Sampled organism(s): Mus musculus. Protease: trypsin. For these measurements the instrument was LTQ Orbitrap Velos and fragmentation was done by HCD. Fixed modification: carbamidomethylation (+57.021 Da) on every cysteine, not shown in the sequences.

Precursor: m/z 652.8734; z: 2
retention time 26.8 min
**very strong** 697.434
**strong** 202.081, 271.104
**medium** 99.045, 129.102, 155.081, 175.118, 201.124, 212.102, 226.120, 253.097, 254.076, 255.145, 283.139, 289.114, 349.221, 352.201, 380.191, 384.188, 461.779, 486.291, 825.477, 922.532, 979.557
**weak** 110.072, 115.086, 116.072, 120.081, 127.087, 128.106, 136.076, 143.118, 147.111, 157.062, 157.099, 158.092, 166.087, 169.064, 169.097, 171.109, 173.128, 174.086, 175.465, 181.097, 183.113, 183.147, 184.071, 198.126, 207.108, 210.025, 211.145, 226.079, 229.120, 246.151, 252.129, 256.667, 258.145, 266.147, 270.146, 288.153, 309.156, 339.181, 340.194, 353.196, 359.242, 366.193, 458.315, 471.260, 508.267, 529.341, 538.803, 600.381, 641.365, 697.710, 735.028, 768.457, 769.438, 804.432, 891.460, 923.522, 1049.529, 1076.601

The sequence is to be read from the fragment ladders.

Neutral mass 1303.732 Da (precursor m/z 652.8734, 2+).

In the y series, reading runs from the C-terminus and begins at water plus a proton (19.018):
y1 175.118: +156.100 = R
y2 246.151: +71.033 = A
y3 359.242: +113.091 = L/I
y4 458.315: +99.073 = V
y5 529.341: +71.026 = A
y6 600.381: +71.040 = A
y7 697.434: +97.053 = P
y8 768.457: +71.023 = A
y9 825.477: +57.020 = G
y10 922.532: +97.055 = P
y11 979.557: +57.025 = G
y12 1076.601: +97.044 = P
Mass difference, last y ion to MH+: 228.14 = an unresolved gap

Sequence with mass gaps: [228.14]PGPGAPAAVLAR. L = Leu or Ile.

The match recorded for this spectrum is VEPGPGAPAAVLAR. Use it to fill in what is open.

VE weighs 228.111, for the gap of 228.14.
The whole peptide comes to 1303.725 Da, against 1303.732 measured.

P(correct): 0.90
Fragment matches: y1-NH3 158.092 | y1 175.118 | a2 201.124 | internal GPG 212.102 | internal PGA 226.120 | b2 229.120 | y2 246.151 | internal PGP 252.129 | internal GPGA 283.139 | internal PGPG 309.156 | y7++ 349.221 | y3 359.242 | internal PGPGA 380.191 | y4 458.315 | y10++ 461.779 | y5 529.341 | y12++ 538.803 | y6 600.381 | y7 697.434 | y8 768.457 | y9 825.477 | y10 922.532 | y10 isotope 923.522 | y11 979.557 | y12 1076.601
Probably mixed in: VGVGTSYGLPQAR (2+), giving b2 157.099 | y4 471.260 | y6 641.365 | y7 804.432 | y8 891.460 | y10 1049.529